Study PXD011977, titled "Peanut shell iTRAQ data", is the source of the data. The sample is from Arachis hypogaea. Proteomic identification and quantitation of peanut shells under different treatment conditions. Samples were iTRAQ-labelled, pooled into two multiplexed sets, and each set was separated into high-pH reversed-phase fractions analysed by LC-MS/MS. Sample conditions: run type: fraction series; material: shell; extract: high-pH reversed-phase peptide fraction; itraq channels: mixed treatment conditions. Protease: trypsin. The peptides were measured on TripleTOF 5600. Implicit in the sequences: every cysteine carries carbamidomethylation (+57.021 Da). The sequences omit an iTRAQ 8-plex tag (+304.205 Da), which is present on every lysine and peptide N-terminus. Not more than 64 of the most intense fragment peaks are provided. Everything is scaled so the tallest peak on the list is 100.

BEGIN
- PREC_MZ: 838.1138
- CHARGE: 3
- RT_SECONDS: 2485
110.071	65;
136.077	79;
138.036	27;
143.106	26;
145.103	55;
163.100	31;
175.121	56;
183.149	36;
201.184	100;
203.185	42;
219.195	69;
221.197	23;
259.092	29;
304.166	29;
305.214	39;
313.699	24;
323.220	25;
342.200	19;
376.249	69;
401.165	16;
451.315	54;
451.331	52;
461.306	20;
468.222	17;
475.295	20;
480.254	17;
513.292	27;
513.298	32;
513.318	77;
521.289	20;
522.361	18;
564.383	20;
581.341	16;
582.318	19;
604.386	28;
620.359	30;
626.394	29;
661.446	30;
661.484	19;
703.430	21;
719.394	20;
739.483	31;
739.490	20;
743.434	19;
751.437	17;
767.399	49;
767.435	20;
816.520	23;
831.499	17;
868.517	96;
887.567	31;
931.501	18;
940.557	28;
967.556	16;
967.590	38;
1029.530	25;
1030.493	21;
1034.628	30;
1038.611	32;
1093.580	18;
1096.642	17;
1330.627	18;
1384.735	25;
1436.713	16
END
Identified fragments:
y1+ +R	175.121
y7+	767.399
y12+	1330.627
b1+ +A	376.249
b2+ +H	513.318
b3+ +I	626.394
b3++	313.699
b4+ +L	739.483
b5+ +E	868.517
b6+ +V	967.590
b7+ +A	1038.611
b11+	1384.735
b6-H2O++	475.295
internal LEV	342.200
H immonium	110.071
Y immonium	136.077
cleaved tag	305.214
Putative peptide: AHILEVASGSDVFDSVATYAR, fairly high, 90%
Chemical formula: C104[13C]7H174N29[15N]O36
Monoisotopic mass: 2511.2912 Da
Backbone bonds with an ion: 11 of 20
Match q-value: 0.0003
Precursor neutral mass: 2511.320 Da
Residues the ladder does not order: S8-G9, S10-D11, V12-D14, S15-A20